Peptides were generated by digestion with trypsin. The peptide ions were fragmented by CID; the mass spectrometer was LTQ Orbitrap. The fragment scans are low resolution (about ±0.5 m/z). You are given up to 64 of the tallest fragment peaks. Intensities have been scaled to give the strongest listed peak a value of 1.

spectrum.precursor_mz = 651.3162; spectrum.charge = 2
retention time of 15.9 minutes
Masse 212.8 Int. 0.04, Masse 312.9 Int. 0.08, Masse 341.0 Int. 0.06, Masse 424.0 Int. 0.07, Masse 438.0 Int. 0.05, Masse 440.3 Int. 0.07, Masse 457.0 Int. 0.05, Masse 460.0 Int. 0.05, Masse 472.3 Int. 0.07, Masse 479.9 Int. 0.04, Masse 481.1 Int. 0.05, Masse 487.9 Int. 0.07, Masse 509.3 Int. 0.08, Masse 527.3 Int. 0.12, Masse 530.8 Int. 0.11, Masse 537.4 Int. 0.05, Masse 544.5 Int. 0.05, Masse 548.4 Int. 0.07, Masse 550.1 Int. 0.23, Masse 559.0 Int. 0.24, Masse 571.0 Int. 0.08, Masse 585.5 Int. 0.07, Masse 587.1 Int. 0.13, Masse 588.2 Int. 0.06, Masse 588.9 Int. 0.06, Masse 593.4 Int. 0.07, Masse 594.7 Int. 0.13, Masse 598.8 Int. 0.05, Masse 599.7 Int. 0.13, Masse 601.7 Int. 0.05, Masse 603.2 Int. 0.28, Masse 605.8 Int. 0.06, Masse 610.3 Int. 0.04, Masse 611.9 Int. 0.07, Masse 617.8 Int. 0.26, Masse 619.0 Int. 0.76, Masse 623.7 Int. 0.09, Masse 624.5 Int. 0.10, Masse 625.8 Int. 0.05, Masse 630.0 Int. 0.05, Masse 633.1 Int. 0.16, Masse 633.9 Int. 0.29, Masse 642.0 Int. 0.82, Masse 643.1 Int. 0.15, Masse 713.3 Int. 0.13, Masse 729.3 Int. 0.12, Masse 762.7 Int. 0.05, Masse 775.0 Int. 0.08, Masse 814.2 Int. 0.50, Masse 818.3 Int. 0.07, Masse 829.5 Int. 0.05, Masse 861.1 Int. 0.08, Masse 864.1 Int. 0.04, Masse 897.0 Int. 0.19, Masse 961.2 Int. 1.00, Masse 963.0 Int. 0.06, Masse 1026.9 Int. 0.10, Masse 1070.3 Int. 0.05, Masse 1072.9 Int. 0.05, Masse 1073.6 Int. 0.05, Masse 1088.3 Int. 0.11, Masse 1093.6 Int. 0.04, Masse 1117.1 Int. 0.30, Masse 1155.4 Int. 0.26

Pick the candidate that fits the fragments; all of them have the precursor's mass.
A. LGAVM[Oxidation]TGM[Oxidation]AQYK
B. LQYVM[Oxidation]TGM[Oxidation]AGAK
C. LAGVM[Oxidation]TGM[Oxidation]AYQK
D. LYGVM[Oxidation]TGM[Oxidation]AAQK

C; LAGVM[Oxidation]TGM[Oxidation]AYQK. b and y ions with a match: 13 for A, 5 for B, 15 for C and 2 for D.

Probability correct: 0.99
What each peak is: 341.0: b4; 438.0: y3; 460.0: a5; 481.1: y8++; 509.3: y4; 530.8: y9++; 550.1: y10-H2O++; 559.0: y10++; 594.7: y11++; 642.0: precursor-H2O++; 713.3: y6; 814.2: y7; 864.1: b9; 961.2: y8; 1117.1: y10; 1155.4: b11